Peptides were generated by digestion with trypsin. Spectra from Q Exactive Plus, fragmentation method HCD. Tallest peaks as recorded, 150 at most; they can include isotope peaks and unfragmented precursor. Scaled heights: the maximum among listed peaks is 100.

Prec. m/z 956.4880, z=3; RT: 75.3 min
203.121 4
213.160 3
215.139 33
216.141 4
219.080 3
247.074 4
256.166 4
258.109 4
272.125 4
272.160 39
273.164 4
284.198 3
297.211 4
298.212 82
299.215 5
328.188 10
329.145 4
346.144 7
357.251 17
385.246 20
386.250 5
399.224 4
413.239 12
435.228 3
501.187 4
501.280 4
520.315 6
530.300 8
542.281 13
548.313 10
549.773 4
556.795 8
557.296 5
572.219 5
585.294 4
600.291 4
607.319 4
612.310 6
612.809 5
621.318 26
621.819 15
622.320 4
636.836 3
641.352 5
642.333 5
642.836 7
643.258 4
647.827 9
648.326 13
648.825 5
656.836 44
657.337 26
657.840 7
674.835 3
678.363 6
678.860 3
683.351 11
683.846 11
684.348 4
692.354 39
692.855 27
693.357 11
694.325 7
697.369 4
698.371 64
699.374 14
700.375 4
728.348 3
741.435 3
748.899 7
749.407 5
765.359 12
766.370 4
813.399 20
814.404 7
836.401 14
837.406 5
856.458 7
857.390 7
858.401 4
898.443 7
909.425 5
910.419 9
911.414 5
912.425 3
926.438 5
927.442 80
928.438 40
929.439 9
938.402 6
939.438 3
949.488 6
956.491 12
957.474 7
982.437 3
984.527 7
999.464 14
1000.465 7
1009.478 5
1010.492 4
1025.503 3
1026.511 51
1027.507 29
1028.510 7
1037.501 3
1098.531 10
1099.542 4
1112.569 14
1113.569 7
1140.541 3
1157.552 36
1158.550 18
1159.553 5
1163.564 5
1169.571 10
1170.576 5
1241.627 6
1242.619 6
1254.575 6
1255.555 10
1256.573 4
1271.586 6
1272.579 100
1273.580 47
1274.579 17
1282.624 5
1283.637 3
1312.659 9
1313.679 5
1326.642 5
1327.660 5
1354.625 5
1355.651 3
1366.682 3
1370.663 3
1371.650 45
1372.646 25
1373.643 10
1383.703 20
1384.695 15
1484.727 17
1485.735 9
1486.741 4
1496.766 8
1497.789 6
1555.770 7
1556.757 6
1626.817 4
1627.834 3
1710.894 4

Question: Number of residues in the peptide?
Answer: The peptide is 26 residues long.

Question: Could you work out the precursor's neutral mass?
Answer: 2866.442 Da, which is the difference m/z − 1.00728 multiplied by 3.

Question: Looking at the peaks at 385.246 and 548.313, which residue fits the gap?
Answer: Measured gap 163.067 versus residue mass 163.063: a match to tyrosine (Y).

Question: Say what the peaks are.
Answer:
| m/z | ion |
|---|---|
| 213.16 | internal LV |
| 215.14 | b2 |
| 216.14 | b2 13C |
| 219.08 | internal DM-CO |
| 247.07 | internal DM |
| 256.17 | internal AAL |
| 258.11 | internal QE |
| 272.13 | internal EAA |
| 272.16 | b3 |
| 273.16 | b3 13C |
| 284.20 | internal LGL |
| 298.21 | y2 |
| 299.22 | y2 13C |
| 328.19 | internal LVD |
| 329.15 | internal QEA |
| 346.14 | internal VDM |
| 357.25 | a4 |
| 385.25 | b4 |
| 386.25 | b4 13C |
| 399.22 | internal ALVD |
| 413.24 | y3 |
| 520.32 | a5 |
| 530.30 | b5-H2O |
| 542.28 | y4 |
| 548.31 | b5 |
| 556.80 | b10^2+ |
| 557.30 | b10^2+ 13C |
| 612.31 | b11-H2O^2+ |
| 612.81 | b11-H2O^2+ 13C |
| 621.32 | b11^2+ |
| 621.82 | b11^2+ 13C |
| 622.32 | b11^2+ 13C2 |
| 641.35 | y5 |
| 647.83 | b12-H2O^2+ |
| 648.33 | b12-NH3^2+ |
| 648.83 | b12-NH3^2+ 13C |
| 656.84 | b12^2+ |
| 657.34 | b12^2+ 13C |
| 657.84 | b12^2+ 13C2 |
| 683.35 | b13-H2O^2+ |
| 683.85 | b13-NH3^2+ |
| 684.35 | b13-NH3^2+ 13C |
| 692.35 | b13^2+ |
| 692.86 | b13^2+ 13C |
| 693.36 | b13^2+ 13C2 |
| 698.37 | y6 |
| 699.37 | y6 13C |
| 700.38 | y6 13C2 |
| 741.44 | b7 |
| 748.90 | b14^2+ |
| 749.41 | b14^2+ 13C |
| 813.40 | y7 |
| 814.40 | y7 13C |
| 856.46 | b8 |
| 909.43 | y8-H2O |
| 910.42 | y8-NH3 |
| 927.44 | y8 |
| 928.44 | y8 13C |
| 929.44 | y8 13C2 |
| 984.53 | b9 |
| 1009.48 | y9-NH3 |
| 1026.51 | y9 |
| 1027.51 | y9 13C |
| 1028.51 | y9 13C2 |
| 1157.55 | y10 |
| 1158.55 | y10 13C |
| 1159.55 | y10 13C2 |
| 1241.63 | b11 |
| 1254.58 | y11-H2O |
| 1255.56 | y11-NH3 |
| 1272.58 | y11 |
| 1273.58 | y11 13C |
| 1274.58 | y11 13C2 |
| 1312.66 | b12 |
| 1354.63 | y12-NH3 |
| 1366.68 | b13-NH3 |
| 1371.65 | y12 |
| 1372.65 | y12 13C |
| 1373.64 | y12 13C2 |
| 1383.70 | b13 |
| 1384.70 | b13 13C |
| 1484.73 | y13 |
| 1485.74 | y13 13C |
| 1486.74 | y13 13C2 |
| 1555.77 | y14 |
| 1626.82 | y15 |
| 1710.89 | b16 |

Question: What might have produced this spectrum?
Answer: TLGLYGK[+8.0142]DQQEAALVDMVNDGVEDLR[+10.0083] (confidence 90%)